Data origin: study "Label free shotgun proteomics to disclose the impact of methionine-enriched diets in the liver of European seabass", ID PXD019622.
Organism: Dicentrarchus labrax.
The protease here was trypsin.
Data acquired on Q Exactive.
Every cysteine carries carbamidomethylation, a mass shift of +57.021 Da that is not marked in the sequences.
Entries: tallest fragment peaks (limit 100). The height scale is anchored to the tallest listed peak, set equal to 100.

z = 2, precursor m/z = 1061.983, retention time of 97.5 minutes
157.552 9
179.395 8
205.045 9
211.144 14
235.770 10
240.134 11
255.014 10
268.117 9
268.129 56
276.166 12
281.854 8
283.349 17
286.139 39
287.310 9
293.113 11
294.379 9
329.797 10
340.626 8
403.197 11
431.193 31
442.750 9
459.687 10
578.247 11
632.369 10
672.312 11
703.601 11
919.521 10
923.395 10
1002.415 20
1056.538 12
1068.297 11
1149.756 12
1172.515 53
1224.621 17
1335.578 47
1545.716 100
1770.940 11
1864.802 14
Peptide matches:
* [Acetyl]-AATYEPIYGLSEDEHETR | fairly high
Formula: C92H135N23O35 | Monoisotopic mass: 2121.9491 Da | Bond coverage: 6 of 17 | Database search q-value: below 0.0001 | From protein: E3 ubiquitin-protein ligase NEDD4-like (nedd4l, A0A8C4H8D0) | Measured neutral mass: 2121.951 Da
Matched peaks: {"211.144": "int PI", "268.129": "b3-H2O", "276.166": "y2", "286.139": "b3", "293.113": "int YE", "431.193": "b4-H2O", "578.247": "b5", "1002.415": "y8", "1172.515": "y10", "1335.578": "y11", "1545.716": "y13"}